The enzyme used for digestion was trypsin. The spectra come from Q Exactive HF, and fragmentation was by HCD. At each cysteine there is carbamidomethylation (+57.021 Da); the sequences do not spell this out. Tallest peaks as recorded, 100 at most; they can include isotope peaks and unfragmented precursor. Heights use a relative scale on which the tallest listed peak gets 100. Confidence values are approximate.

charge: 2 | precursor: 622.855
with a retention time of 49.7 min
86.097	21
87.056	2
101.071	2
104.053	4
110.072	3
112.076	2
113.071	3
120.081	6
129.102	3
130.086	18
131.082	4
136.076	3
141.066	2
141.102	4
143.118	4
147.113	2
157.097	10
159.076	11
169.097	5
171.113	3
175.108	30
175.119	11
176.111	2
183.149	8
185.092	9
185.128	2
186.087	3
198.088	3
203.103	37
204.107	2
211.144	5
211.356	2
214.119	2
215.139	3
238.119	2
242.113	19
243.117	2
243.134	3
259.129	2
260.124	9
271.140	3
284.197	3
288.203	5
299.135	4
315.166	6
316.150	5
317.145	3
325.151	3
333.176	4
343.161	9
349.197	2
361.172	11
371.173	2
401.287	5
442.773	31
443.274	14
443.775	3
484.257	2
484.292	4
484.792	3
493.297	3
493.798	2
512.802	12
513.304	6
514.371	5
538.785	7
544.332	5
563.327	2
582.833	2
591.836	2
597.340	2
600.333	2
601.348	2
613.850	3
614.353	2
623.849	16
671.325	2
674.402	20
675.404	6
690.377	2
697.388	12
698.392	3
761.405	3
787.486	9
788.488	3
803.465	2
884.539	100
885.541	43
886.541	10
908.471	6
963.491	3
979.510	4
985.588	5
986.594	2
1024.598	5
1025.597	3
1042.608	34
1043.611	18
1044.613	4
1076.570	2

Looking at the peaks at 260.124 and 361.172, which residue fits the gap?
Gap of 101.048 observed, consistent with residue mass 101.048 for threonine (T).

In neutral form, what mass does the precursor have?
1243.695 Da; that is (m/z − 1.00728) times 2.

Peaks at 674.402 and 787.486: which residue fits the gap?
The gap amounts to 113.084; the matching residue is leucine or isoleucine (L/I) at residue mass 113.084.

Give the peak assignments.
86.097 is L/I immonium | 131.082 is int. TG-28 | 141.066 is int. TG-18 | 159.076 is int. TG | 175.108 is a2 | 175.119 is y1 | 176.111 is a2 isotope | 183.149 is int. PI-28 | 185.092 is b2-18 | 203.103 is b2 | 204.107 is b2 isotope | 211.144 is int. PI | 242.113 is b3-18 | 243.117 is b3-18 isotope | 260.124 is b3 | 288.203 is y2 | 333.176 is a4 | 343.161 is b4-18 | 361.172 is b4 | 371.173 is int. PIC | 401.287 is y3 | 442.773 is y7(2+) | 443.274 is y7(2+) isotope | 443.775 is y7(2+) 2nd isotope | 484.257 is int. PICL | 484.292 is y8-18(2+) | 484.792 is y8-18(2+) isotope | 493.297 is y8(2+) | 493.798 is y8(2+) isotope | 512.802 is y9-18(2+) | 513.304 is y9-18(2+) isotope | 514.371 is y4 | 563.327 is y10-18(2+) | 597.340 is int. PICLL | 613.850 is precursor-18(2+) | 614.353 is precursor-18(2+) isotope | 674.402 is y5 | 675.404 is y5 isotope | 787.486 is y6 | 788.488 is y6 isotope | 884.539 is y7 | 885.541 is y7 isotope | 886.541 is y7 2nd isotope | 985.588 is y8 | 986.594 is y8 isotope | 1024.598 is y9-18 | 1025.597 is y9-18 isotope | 1042.608 is y9 | 1043.611 is y9 isotope | 1044.613 is y9 2nd isotope

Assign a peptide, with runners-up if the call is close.
* TTGTPICLLIR, very high, 99%

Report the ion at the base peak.
It is y7 at m/z 884.539: the last 7 residues (PICLLIR), charge 1+.

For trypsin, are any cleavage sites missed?
Count: 0.

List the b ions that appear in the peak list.
b2, b3 and b4.